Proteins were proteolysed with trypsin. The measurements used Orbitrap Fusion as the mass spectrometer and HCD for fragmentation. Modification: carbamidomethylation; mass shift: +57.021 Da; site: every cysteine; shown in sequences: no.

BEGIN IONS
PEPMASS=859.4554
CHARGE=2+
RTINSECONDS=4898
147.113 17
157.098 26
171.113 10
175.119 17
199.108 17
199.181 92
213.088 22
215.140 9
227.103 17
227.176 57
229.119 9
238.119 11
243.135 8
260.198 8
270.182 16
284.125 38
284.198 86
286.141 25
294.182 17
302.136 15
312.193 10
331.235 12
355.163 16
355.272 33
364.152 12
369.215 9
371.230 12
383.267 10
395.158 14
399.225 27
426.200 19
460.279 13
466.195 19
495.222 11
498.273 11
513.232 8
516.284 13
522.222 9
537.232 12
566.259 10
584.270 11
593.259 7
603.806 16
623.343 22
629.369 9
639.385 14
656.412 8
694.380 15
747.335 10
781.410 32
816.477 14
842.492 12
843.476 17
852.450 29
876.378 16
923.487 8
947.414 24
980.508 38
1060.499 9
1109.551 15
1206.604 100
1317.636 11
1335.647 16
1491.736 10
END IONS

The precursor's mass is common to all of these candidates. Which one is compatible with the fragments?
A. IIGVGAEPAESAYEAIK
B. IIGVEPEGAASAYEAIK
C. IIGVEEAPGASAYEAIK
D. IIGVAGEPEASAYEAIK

The answer is B, IIGVEPEGAASAYEAIK.

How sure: near certain, 99%
Interpreted peaks:
m/z 147.113: y1
m/z 157.098: int GV
m/z 171.113: int IG
m/z 199.108: int EP-CO
m/z 199.181: a2
m/z 227.103: int EP
m/z 227.176: b2
m/z 229.119: int VE
m/z 260.198: y2
m/z 270.182: int IGV
m/z 284.125: int PEG
m/z 284.198: b3
m/z 286.141: int GVE
m/z 331.235: y3
m/z 355.163: int PEGA
m/z 355.272: a4
m/z 364.152: int AYE
m/z 383.267: b4
m/z 399.225: int IGVE
m/z 426.200: int PEGAA
m/z 460.279: y4
m/z 513.232: int PEGAAS
m/z 603.806: y12^2
m/z 623.343: y5
m/z 694.380: y6
m/z 781.410: y7
m/z 852.450: y8
m/z 923.487: y9
m/z 980.508: y10
m/z 1109.551: y11
m/z 1206.604: y12
m/z 1317.636: y13-H2O
m/z 1335.647: y13
m/z 1491.736: y15